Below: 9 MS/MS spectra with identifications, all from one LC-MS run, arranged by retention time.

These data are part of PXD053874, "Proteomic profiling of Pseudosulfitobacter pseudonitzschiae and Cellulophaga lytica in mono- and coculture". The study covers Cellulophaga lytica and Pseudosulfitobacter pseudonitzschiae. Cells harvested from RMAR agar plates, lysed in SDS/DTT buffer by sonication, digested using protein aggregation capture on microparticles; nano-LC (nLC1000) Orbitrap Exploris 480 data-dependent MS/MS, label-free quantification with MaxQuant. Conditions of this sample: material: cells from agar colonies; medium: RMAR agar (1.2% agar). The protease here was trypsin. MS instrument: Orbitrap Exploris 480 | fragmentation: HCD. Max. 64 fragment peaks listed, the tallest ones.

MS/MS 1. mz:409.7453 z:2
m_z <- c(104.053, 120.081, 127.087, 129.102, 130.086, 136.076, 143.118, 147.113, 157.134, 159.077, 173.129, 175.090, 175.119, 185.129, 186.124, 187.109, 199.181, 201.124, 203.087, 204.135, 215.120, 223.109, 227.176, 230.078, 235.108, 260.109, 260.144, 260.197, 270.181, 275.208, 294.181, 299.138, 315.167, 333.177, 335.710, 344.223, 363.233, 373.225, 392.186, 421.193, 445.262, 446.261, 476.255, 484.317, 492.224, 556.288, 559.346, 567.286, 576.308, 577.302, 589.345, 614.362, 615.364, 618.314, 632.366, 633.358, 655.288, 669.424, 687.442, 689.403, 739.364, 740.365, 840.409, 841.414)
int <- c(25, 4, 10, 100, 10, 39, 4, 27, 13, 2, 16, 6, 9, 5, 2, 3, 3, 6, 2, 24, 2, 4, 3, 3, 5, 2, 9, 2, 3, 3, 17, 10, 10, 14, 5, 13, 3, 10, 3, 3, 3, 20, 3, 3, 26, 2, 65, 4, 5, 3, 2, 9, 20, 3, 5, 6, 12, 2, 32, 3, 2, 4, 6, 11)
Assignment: MKLLEGK
Match confidence: 0.99
Peak labels: y1 +K (147.113); y2 +G (204.135); y3 +E (333.177); y4 +L (446.261); y5 +L (559.346); y6 +K (687.442); y6(2+) (344.223); b2 +MK (260.144); b3 +L (373.225); y1-H2O (129.102); y1-NH3 (130.086); y2-H2O (186.124); y2-NH3 (187.109); y3-H2O (315.167); y4-NH3(2+) (215.120); y6-H2O (669.424); y6-NH3(2+) (335.710); internal LL-CO (199.181); internal LL (227.176); internal KLLE (484.317); M immonium (104.053)

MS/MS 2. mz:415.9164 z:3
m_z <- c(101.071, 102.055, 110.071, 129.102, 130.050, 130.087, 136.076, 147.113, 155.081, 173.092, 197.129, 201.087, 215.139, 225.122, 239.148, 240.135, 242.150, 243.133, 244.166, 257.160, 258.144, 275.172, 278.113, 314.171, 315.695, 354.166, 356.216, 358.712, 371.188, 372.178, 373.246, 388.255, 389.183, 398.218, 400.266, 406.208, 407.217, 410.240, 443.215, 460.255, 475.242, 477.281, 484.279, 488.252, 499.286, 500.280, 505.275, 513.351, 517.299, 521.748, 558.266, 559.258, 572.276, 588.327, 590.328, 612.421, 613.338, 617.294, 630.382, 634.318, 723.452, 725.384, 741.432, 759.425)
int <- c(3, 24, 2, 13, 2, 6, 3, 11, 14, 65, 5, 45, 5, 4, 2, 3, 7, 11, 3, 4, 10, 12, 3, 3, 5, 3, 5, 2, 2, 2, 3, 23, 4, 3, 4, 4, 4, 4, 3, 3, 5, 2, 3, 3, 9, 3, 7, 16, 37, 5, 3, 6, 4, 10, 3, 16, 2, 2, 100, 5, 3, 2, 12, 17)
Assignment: KYNVEVLRPK
Match confidence: 0.90
Peak labels: y1 +K (147.113); y2 +P (244.166); y3 +R (400.266); y4 +L (513.351); y5 +V (612.421); b3 +KYN (406.208); b4 +V (505.275); b5 +E (634.318); y1-H2O (129.102); y1-NH3 (130.087); y6-H2O (723.452); b3-NH3 (389.183); b4-NH3 (488.252); b5-NH3 (617.294); a4 (477.281); p-NH3(3+) (410.240); E immonium (102.055); Y immonium (136.076)
Likely co-fragmented peptide: AEIELQK [z=2] - b2 (201.087); y2 (275.172); b3 (314.171); y3 (388.255); b4 (443.215); y4 (517.299); y5 (630.382); y6 (759.425)

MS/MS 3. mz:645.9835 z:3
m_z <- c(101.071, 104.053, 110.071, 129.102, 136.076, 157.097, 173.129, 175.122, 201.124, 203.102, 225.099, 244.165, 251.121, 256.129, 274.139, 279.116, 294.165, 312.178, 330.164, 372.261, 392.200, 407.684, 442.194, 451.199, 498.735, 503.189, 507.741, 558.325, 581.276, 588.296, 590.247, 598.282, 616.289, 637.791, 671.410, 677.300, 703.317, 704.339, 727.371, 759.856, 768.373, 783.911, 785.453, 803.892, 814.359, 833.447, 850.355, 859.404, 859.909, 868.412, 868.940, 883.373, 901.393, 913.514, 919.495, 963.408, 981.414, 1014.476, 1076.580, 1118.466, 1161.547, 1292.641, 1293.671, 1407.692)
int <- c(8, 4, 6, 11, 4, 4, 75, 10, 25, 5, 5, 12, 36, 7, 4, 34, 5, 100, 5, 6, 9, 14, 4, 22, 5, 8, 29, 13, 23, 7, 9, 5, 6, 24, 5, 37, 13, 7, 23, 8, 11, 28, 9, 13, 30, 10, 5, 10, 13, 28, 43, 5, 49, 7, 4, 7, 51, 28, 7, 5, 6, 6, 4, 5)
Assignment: TVEAQDSEYQNLGEKPK
Match confidence: 0.99
Peak labels: y2 +PK (244.165); y3 +K (372.261); y5 +GE (558.325); y6 +L (671.410); y7 +N (785.453); y8 +Q (913.514); y9 +Y (1076.580); y11 +SE (1292.641); y12 +D (1407.692); y12(2+) (704.339); y13(2+) +Q (768.373); y14(2+) +A (803.892); y15(2+) +E (868.412); b2 +TV (201.124); b3 +E (330.164); y1-H2O (129.102); y13-NH3(2+) (759.856); y15-H2O(2+) (859.404); y15-NH3(2+) (859.909); a2 (173.129); Q immonium (101.071); Y immonium (136.076)
Likely co-fragmented peptide: MFLSHSYDHR [z=2] - b2 (279.116); y2 (312.178); b3 (392.200); b5 (616.289); y5 (677.300); y6 (814.359); y7 (901.393); b8 (981.414); y8 (1014.476); y9 (1161.547)

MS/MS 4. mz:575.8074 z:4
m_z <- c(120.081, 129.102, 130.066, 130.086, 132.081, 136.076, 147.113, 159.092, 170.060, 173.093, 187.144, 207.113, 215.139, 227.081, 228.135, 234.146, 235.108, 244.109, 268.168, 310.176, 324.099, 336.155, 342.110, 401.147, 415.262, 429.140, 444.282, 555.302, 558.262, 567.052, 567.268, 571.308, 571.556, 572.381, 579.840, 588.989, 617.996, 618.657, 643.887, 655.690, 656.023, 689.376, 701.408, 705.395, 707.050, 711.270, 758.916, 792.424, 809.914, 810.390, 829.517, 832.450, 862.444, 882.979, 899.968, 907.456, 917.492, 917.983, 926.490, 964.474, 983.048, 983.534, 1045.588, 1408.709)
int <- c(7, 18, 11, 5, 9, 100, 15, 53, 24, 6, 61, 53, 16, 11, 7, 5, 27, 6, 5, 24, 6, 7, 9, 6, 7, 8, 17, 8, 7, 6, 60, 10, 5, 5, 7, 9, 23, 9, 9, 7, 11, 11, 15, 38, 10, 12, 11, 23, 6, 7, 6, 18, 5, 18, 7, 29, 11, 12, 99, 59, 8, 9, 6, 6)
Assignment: YATISTFDDKLTDKEKPLSK
Match confidence: 0.99
Peak labels: y1 +K (147.113); y2 +S (234.146); y4 +PL (444.282); y5 +K (572.381); y6 +E (701.408); y7 +K (829.517); y7(2+) (415.262); y9 +TD (1045.588); y10(2+) +L (579.840); y11(2+) +K (643.887); y13(2+) +DD (758.916); y14(2+) +F (832.450); y14(3+) (555.302); y15(2+) +T (882.979); y15(3+) (588.989); y16(2+) +S (926.490); y16(3+) (617.996); y17(2+) +I (983.048); y17(3+) (655.690); y18(3+) +T (689.376); b2 +YA (235.108); b3 +T (336.155); y1-H2O (129.102); y1-NH3 (130.086); y16-H2O(2+) (917.492); y16-NH3(2+) (917.983); a2 (207.113); p-H2O(4+) (571.308); p-NH3(4+) (571.556); internal AT (173.093); internal TI-CO (187.144); internal TI (215.139); F immonium (120.081); Y immonium (136.076); y17(3+) M+1 (656.023)
Likely co-fragmented peptide: WGDSPNAIYK [z=2] - b2 (244.109); y2 (310.176); y6 (705.395); y7 (792.424); y8 (907.456); y9 (964.474)

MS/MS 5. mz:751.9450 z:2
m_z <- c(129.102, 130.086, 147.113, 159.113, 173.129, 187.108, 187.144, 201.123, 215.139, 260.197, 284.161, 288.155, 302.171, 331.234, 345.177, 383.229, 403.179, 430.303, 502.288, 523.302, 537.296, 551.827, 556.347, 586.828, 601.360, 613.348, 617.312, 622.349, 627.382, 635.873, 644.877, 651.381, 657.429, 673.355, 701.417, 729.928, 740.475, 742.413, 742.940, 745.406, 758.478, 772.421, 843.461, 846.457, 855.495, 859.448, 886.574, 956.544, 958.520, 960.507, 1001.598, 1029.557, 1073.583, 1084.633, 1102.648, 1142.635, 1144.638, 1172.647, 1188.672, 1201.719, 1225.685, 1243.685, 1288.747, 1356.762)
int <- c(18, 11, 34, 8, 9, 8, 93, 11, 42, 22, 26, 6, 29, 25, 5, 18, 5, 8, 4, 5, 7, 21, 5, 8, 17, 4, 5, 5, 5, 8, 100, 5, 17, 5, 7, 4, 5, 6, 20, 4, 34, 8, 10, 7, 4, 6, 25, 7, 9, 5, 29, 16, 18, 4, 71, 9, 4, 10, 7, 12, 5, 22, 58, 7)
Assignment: TISVTDKTGGLVAIK
Match confidence: 0.99
Peak labels: y1 +K (147.113); y2 +I (260.197); y3 +A (331.234); y4 +V (430.303); y7 +GGL (657.429); y8 +T (758.478); y9 +K (886.574); y10 +D (1001.598); y11 +T (1102.648); y11(2+) (551.827); y12 +V (1201.719); y12(2+) (601.360); y13 +S (1288.747); y13(2+) (644.877); y14(2+) +I (701.417); b2 +TI (215.139); b3 +S (302.171); b5 +VT (502.288); b6 +D (617.312); b7 +K (745.406); b8 +T (846.457); b10 +GG (960.507); b11 +L (1073.583); b11(2+) (537.296); b12 +V (1172.647); b12(2+) (586.828); b13 +A (1243.685); b13(2+) (622.349); b14 +I (1356.762); y1-H2O (129.102); y1-NH3 (130.086); y11-H2O (1084.633); y13-H2O(2+) (635.873); b3-H2O (284.161); b4-H2O (383.229); b13-H2O (1225.685); b13-H2O(2+) (613.348); a2 (187.144); p-H2O(2+) (742.940); internal SV-CO (159.113); internal IS-CO (173.129); internal SV (187.108); internal IS (201.123); internal SVT (288.155); internal TDK (345.177); internal SVTD (403.179)

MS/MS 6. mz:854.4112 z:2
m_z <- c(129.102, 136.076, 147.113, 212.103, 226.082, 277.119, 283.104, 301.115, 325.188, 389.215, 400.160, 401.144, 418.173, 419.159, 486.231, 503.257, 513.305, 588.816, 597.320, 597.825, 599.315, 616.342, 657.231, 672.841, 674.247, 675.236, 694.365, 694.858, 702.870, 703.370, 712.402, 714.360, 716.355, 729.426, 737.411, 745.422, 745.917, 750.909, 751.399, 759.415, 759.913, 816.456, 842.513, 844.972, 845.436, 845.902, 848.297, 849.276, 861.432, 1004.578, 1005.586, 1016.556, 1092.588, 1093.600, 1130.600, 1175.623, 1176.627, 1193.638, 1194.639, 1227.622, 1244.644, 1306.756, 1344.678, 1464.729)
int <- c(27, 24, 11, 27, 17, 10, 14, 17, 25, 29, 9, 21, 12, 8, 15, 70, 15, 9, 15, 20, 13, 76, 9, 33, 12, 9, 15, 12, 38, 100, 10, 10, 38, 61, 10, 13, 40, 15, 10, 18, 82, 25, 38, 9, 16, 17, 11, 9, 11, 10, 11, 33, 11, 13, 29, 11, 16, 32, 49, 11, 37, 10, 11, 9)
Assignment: ENGYNNC[+71.0371]LLLNNQK
Match confidence: 0.90
Peak labels: y1 +K (147.113); y3 +NQ (389.215); y4 +N (503.257); y5 +L (616.342); y6 +L (729.426); y7 +L (842.513); y8 +C[+71.0371] (1016.556); y9 +N (1130.600); y10 +N (1244.644); y12 +GY (1464.729); b3 +ENG (301.115); y1-H2O (129.102); y4-NH3 (486.231); y5-NH3 (599.315); y6-NH3 (712.402); y10-NH3 (1227.622); b2-H2O (226.082); b3-H2O (283.104); b6-H2O (674.247); b6-NH3 (675.236); b7-H2O (848.297); p-NH3(2+) (845.902); Y immonium (136.076)

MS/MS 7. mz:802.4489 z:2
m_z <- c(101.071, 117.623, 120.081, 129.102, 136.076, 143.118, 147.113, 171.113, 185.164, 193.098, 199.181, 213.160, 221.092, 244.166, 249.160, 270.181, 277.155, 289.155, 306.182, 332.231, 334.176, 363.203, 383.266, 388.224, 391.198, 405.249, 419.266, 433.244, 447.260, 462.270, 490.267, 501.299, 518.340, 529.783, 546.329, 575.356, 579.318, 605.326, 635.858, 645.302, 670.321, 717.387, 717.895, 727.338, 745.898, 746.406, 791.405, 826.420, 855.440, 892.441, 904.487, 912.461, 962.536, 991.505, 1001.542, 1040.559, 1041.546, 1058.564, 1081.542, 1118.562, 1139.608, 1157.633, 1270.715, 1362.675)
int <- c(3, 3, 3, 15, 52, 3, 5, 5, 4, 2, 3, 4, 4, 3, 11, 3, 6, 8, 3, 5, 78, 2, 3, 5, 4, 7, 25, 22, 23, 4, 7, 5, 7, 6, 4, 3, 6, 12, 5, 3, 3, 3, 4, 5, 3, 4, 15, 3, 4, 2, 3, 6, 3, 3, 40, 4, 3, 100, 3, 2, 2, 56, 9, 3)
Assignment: IGYIVGPIWSADGKK
Match confidence: 0.99
Peak labels: y1 +K (147.113); y3 +GK (332.231); y6 +SAD (605.326); y7 +W (791.405); y8 +I (904.487); y9 +P (1001.542); y10 +G (1058.564); y10(2+) (529.783); y11(2+) +V (579.318); y12 +I (1270.715); y12(2+) (635.858); y13(2+) +Y (717.387); y14(2+) +G (745.898); b2 +IG (171.113); b3 +Y (334.176); b4 +I (447.260); b5 +V (546.329); b11 (1157.633); y1-H2O (129.102); y10-H2O (1040.559); y10-NH3 (1041.546); a2 (143.118); a3 (306.182); a4 (419.266); internal IV-CO (185.164); internal GY-CO (193.098); internal IV (213.160); internal GY (221.092); internal YI-CO (249.160); internal IVG (270.181); internal YI (277.155); internal GYIV (433.244); internal PIWSAD (670.321); Y immonium (136.076); y13(2+) M+1 (717.895); y14(2+) M+1 (746.406)

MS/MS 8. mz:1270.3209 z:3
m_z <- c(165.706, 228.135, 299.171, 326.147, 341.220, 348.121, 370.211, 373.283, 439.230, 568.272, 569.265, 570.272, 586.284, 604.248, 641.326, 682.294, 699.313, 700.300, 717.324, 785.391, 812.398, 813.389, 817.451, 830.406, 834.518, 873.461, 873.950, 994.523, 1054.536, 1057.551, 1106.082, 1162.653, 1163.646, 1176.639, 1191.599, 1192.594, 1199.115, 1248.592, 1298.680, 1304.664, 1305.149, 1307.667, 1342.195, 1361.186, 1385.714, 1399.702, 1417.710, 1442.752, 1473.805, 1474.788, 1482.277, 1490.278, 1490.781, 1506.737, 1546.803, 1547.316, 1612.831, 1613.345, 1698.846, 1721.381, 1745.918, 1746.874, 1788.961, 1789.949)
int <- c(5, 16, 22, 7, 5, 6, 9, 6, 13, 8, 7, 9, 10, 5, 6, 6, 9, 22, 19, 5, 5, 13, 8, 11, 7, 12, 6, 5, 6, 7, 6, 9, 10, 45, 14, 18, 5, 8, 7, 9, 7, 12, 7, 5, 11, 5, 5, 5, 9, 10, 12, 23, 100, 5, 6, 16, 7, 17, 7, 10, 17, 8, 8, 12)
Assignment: LNAASEMLPLSSAQWGNIHPFAPVDQAEGYQILLK
Match confidence: 0.90
Peak labels: y3 +LLK (373.283); y7 (834.518); y10 +QAE (1162.653); y13 +PVD (1473.805); y16 +PFA (1788.961); y27(2+) (1490.278); y28(2+) +L (1546.803); b2 +LN (228.135); b3 +A (299.171); b4 +A (370.211); b6 +SE (586.284); b7 +M (717.324); b8 +L (830.406); y32-H2O(2+) (1746.874); b5-H2O (439.230); b6-H2O (568.272); b6-NH3 (569.265); b7-H2O (699.313); b7-NH3 (700.300); b8-H2O (812.398); b8-NH3 (813.389); internal SEM (348.121); y28(2+) M+1 (1547.316); y16 M+1 (1789.949)

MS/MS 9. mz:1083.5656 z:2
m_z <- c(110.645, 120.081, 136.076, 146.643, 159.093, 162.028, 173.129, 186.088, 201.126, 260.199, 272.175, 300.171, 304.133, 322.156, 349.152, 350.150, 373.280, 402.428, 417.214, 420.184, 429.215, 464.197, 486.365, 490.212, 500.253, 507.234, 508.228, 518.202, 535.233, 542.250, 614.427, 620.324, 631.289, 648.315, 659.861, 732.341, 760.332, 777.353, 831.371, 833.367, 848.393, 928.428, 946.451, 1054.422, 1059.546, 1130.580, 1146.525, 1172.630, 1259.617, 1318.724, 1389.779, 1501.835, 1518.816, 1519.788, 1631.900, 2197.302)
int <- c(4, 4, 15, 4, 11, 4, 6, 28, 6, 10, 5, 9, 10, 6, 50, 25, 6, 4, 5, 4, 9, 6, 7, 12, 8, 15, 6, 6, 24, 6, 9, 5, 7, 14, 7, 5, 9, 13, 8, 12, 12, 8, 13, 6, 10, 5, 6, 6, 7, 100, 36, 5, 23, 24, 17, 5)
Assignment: ANYWLEAPDTDLYQLIIK
Match confidence: 0.99
Peak labels: y2 +IK (260.199); y3 +I (373.280); y4 +L (486.365); y5 +Q (614.427); y11 (1318.724); y11(2+) (659.861); y12 +A (1389.779); y13 +E (1518.816); y14 +L (1631.900); b2 +AN (186.088); b3 +Y (349.152); b4 +W (535.233); b5 +L (648.315); b6 +E (777.353); b7 +A (848.393); b4-NH3 (518.202); b5-NH3 (631.289); b6-NH3 (760.332); b7-NH3 (831.371); b8-NH3 (928.428); a4 (507.234); a5 (620.324); internal WL-CO (272.175); internal WL (300.171); internal YW-CO (322.156); internal YW (350.150); internal WLE (429.215); internal NYW (464.197); internal WLEA (500.253); internal PDTDL (542.250); Y immonium (136.076); W immonium (159.093)